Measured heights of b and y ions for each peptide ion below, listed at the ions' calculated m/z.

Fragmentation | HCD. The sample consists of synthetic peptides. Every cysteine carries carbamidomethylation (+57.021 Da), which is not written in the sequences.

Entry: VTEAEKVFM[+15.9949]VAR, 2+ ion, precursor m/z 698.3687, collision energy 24
```
175.119; 27 [y1]
201.123; 22 [b2]
246.156; 7 [y2]
330.166; 10 [b3]
345.224; 7 [y3]
401.203; 24 [b4]
433.749; 11 [y7++]
530.246; 42 [b5]
533.789; 54 [y9++]
598.311; 100 [y10++]
639.328; 76 [y5]
648.834; 80 [y11++]
658.341; 19 [b6]
738.397; 71 [y6]
757.409; 53 [b7]
866.492; 75 [y7]
904.477; 9 [b8]
995.534; 31 [y8]
1051.513; 8 [b9]
1066.571; 24 [y9]
1195.614; 10 [y10]
1221.618; 7 [b11]
```

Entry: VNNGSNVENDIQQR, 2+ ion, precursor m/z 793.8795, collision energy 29
```
175.119; 13 [y1]
214.119; 25 [b2]
303.178; 20 [y2]
328.162; 7 [b3]
385.183; 4 [b4]
431.236; 36 [y3]
472.215; 8 [b5]
544.320; 24 [y4]
558.276; 2 [y9++]
586.258; 8 [b6]
601.792; 1 [y10++]
630.302; 1 [y11++]
659.347; 17 [y5]
685.326; 7 [b7]
687.324; 8 [y12++]
744.345; 4 [y13++]
773.390; 43 [y6]
814.369; 2 [b8]
902.433; 100 [y7]
1001.501; 33 [y8]
1043.439; 2 [b10]
1115.544; 34 [y9]
1156.523; 1 [b11]
1202.576; 18 [y10]
1259.597; 25 [y11]
1284.582; 1 [b12]
1373.640; 14 [y12]
1487.683; 1 [y13]
```

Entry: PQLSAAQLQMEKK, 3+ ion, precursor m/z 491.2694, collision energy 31
```
147.113; 36 [y1]
226.119; 100 [b2]
268.149; 1 [y4++]
275.208; 66 [y2]
332.178; 8 [y5++]
339.203; 42 [b3]
388.720; 23 [y6++]
404.250; 21 [y3]
426.235; 23 [b4]
452.750; 8 [y7++]
488.268; 21 [y8++]
497.272; 76 [b5]
523.787; 18 [y9++]
535.291; 80 [y4]
567.303; 46 [y10++]
568.309; 81 [b6]
623.845; 70 [y11++]
663.348; 86 [b12++]
663.349; 86 [y5]
687.874; 22 [y12++]
696.367; 64 [b7]
776.433; 87 [y6]
809.452; 7 [b8]
904.492; 23 [y7]
937.510; 4 [b9]
975.529; 15 [y8]
1046.566; 10 [y9]
1133.598; 14 [y10]
```

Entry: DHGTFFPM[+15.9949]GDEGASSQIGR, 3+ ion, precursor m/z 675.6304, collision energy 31
```
175.119; 9 [y1]
232.140; 19 [y2]
253.093; 15 [b2]
310.115; 5 [b3]
345.224; 12 [y3]
401.680; 15 [b7++]
411.162; 9 [b4]
475.197; 4 [b8++]
558.231; 27 [b5]
560.315; 22 [y5]
561.221; 3 [b10++]
647.347; 52 [y6]
660.796; 55 [y13++]
705.299; 100 [b6]
718.384; 20 [y7]
734.330; 3 [y14++]
775.406; 55 [y8]
904.448; 21 [y9]
949.387; 8 [b8]
1006.409; 3 [b9]
1019.475; 7 [y10]
1076.497; 22 [y11]
1121.436; 4 [b10]
1223.532; 3 [y12]
1250.478; 2 [b11]
1307.500; 2 [b12]
```

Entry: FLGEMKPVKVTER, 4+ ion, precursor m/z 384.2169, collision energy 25
```
175.119; 7 [y1]
203.108; 1 [y3++]
252.642; 5 [y4++]
261.160; 9 [b2]
276.836; 4 [y7+++]
304.162; 4 [y2]
316.690; 6 [y5++]
318.181; 2 [b3]
319.534; 1 [y8+++]
363.215; 8 [y9+++]
366.224; 2 [y6++]
377.219; 1 [b10+++]
405.209; 29 [y3]
414.751; 38 [y7++]
425.236; 100 [y11+++]
447.224; 2 [b4]
462.931; 57 [y12+++]
478.798; 11 [y8++]
504.278; 27 [y4]
544.318; 21 [y9++]
578.264; 1 [b5]
608.840; 8 [y10++]
615.849; 1 [b11++]
632.373; 9 [y5]
637.350; 44 [y11++]
706.359; 1 [b6]
731.441; 2 [y6]
828.494; 12 [y7]
902.480; 1 [b8]
956.589; 1 [y8]
```

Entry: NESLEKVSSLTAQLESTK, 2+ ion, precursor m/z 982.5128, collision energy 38
```
147.113; 20 [y1]
244.093; 100 [b2]
248.160; 20 [y2]
331.125; 44 [b3]
335.193; 43 [y3]
444.209; 8 [b4]
464.235; 32 [y4]
573.251; 17 [b5]
577.319; 31 [y5]
594.809; 3 [b11++]
630.328; 1 [b12++]
694.357; 1 [b13++]
696.391; 2 [y13++]
705.378; 13 [y6]
776.415; 22 [y7]
800.415; 24 [b7]
877.463; 21 [y8]
887.447; 5 [b8]
974.479; 2 [b9]
990.547; 8 [y9]
1077.579; 13 [y10]
1087.563; 2 [b10]
1164.611; 45 [y11]
1259.648; 4 [b12]
1263.679; 29 [y12]
1387.706; 4 [b13]
1391.774; 10 [y13]
1520.817; 6 [y14]
```

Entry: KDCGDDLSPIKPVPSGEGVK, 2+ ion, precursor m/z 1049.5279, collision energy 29
```
303.203; 26 [y3]
576.208; 26 [b5]
673.352; 74 [y7]
691.235; 63 [b6]
704.414; 22 [y14++]
761.927; 21 [y15++]
804.319; 25 [b7]
869.473; 97 [y9]
891.351; 57 [b8]
927.967; 73 [y18++]
976.475; 51 [b19++]
985.480; 100 [y19++]
997.568; 23 [y10]
1207.704; 72 [y12]
1229.583; 36 [b11]
1294.737; 34 [y13]
1425.704; 38 [b13]
1522.848; 26 [y15]
```

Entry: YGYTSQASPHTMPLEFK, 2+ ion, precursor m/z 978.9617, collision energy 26
```
147.113; 7 [y1]
294.181; 31 [y2]
384.155; 8 [b3]
423.224; 7 [y3]
485.203; 9 [b4]
633.361; 68 [y5]
700.294; 7 [b6]
764.401; 22 [y6]
787.388; 29 [y14++]
858.363; 8 [b8]
865.449; 11 [y7]
868.919; 23 [y15++]
897.430; 12 [y16++]
1002.508; 19 [y8]
1092.474; 10 [b10]
1099.560; 100 [y9]
1186.593; 51 [y10]
1193.522; 10 [b11]
1257.630; 47 [y11]
1324.563; 51 [b12]
1385.688; 9 [y12]
1472.720; 20 [y13]
1534.699; 11 [b14]
1573.768; 7 [y14]
1663.742; 29 [b15]
```